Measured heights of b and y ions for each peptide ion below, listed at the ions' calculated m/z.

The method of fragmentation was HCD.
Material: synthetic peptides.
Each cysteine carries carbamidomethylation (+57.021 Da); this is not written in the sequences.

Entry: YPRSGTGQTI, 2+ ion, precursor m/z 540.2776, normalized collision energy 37
[
(132.102 430) <y1>
(233.150 689) <y2>
(261.123 30) <b2>
(360.177 20) <b7^2>
(417.224 130) <b3>
(418.230 40) <y4>
(424.206 60) <b8^2>
(504.257 30) <b4>
(561.278 90) <b5>
(662.326 220) <b6>
(663.331 50) <y7>
(719.347 749) <b7>
(847.406 999) <b8>
(916.485 170) <y9>
(948.453 110) <b9>
]

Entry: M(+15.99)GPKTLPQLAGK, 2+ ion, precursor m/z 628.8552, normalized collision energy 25
[
(147.113 270) <y1>
(204.134 999) <y2>
(205.064 80) <b2>
(275.171 709) <y3>
(302.117 20) <b3>
(371.202 20) <b7^2>
(388.255 240) <y4>
(430.212 110) <b4>
(435.231 420) <b8^2>
(491.773 450) <b9^2>
(516.314 20) <y5>
(526.827 400) <y10^2>
(527.292 210) <b10^2>
(531.260 90) <b5>
(555.338 130) <y11^2>
(555.802 70) <b11^2>
(613.367 649) <y6>
(644.344 450) <b6>
(726.451 150) <y7>
(741.396 10) <b7>
(827.499 260) <y8>
(869.455 310) <b8>
(982.539 280) <b9>
(1052.646 70) <y10>
(1053.576 360) <b10>
(1109.668 20) <y11>
(1110.598 150) <b11>
]

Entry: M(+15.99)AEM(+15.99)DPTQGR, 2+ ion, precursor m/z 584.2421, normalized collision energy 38
[
(175.119 90) <y1>
(219.080 170) <b2>
(232.140 120) <y2>
(348.122 110) <b3>
(360.199 40) <y3>
(461.247 50) <y4>
(558.299 999) <y5>
(673.326 110) <y6>
(820.362 120) <y7>
(949.404 80) <y8>
(1020.441 40) <y9>
]

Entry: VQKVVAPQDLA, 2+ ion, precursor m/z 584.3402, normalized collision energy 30
[
(203.139 320) <y2>
(228.134 609) <b2>
(318.166 50) <y3>
(356.229 150) <b3>
(361.732 50) <b7^2>
(425.761 70) <b8^2>
(446.225 30) <y4>
(455.298 450) <b4>
(483.274 999) <b9^2>
(539.816 50) <b10^2>
(543.277 939) <y5>
(554.366 699) <b5>
(614.314 470) <y6>
(625.403 999) <b6>
(850.515 140) <b8>
(940.546 230) <y9>
(965.541 679) <b9>
(1068.605 40) <y10>
]

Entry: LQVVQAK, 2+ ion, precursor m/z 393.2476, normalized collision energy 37
[
(147.113 443) <y1>
(218.150 999) <y2>
(223.142 25) <y4^2>
(242.150 569) <b2>
(341.218 63) <b3>
(346.208 619) <y3>
(445.277 784) <y4>
(544.345 569) <y5>
(672.404 101) <y6>
]

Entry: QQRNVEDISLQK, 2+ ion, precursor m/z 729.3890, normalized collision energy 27
[
(147.113 333) <y1>
(275.171 500) <y2>
(388.255 166) <y3>
(435.707 166) <b7^2>
(475.287 333) <y4>
(535.765 333) <b9^2>
(588.372 500) <y5>
(755.379 166) <b6>
(870.406 999) <b7>
(983.490 500) <b8>
(1070.522 333) <b9>
(1183.607 666) <b10>
(1311.665 333) <b11>
]

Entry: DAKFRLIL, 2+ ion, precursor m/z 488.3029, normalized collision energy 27
[
(132.102 130) <y1>
(187.071 140) <b2>
(245.186 70) <y2>
(309.672 60) <b5^2>
(315.166 30) <b3>
(366.214 180) <b6^2>
(395.271 639) <y6^2>
(422.756 470) <b7^2>
(430.789 789) <y7^2>
(462.235 40) <b4>
(514.371 150) <y4>
(618.336 50) <b5>
(661.440 999) <y5>
(731.420 150) <b6>
(789.535 290) <y6>
(844.504 120) <b7>
]

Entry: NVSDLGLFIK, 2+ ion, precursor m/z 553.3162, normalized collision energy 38
[
(147.113 470) <y1>
(214.119 589) <b2>
(260.197 470) <y2>
(301.151 70) <b3>
(407.265 739) <y3>
(416.178 30) <b4>
(520.349 160) <y4>
(577.371 460) <y5>
(690.455 539) <y6>
(805.482 210) <y7>
(892.514 999) <y8>
]

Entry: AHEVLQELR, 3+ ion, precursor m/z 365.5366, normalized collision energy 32
[
(175.119 320) <y1>
(209.103 450) <b2>
(288.203 410) <y2>
(338.146 999) <b3>
(417.246 310) <y3>
(437.214 450) <b4>
(545.304 190) <y4>
(550.298 70) <b5>
]

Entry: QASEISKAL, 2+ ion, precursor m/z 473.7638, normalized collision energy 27
[
(132.102 440) <y1>
(200.103 410) <b2>
(203.139 380) <y2>
(266.179 30) <y5^2>
(287.135 50) <b3>
(331.234 220) <y3>
(372.698 30) <b7^2>
(374.216 150) <y7^2>
(408.217 130) <b8^2>
(416.178 40) <b4>
(418.266 999) <y4>
(529.262 30) <b5>
(531.350 719) <y5>
(660.393 230) <y6>
(747.425 799) <y7>
(815.426 60) <b8>
(818.462 150) <y8>
]

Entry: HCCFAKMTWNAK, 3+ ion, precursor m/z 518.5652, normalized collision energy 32
[
(147.113 799) <y1>
(218.150 300) <y2>
(298.097 519) <b2>
(332.193 380) <y3>
(439.731 100) <y7^2>
(458.127 390) <b3>
(468.188 180) <b7^2>
(475.250 100) <y8^2>
(605.196 440) <b4>
(611.751 90) <b9^2>
(619.320 849) <y5>
(628.799 120) <y10^2>
(676.233 999) <b5>
(704.291 60) <b11^2>
(708.815 320) <y11^2>
(750.360 939) <y6>
(804.328 160) <b6>
(878.455 220) <y7>
(949.492 140) <y8>
]

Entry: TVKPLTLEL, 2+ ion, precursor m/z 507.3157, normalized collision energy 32
[
(132.102 999) <y1>
(201.123 508) <b2>
(261.145 186) <y2>
(329.218 68) <b3>
(374.229 34) <y3>
(407.258 119) <y7^2>
(539.355 102) <b5>
(640.403 542) <b6>
(685.413 102) <y6>
(753.487 440) <b7>
(813.508 542) <y7>
(882.529 186) <b8>
]

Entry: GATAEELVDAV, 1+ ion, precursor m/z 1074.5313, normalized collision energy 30
[
(230.114 340) <b3>
(430.193 759) <b5>
(559.236 939) <b6>
(672.320 999) <b7>
(771.388 470) <b8>
]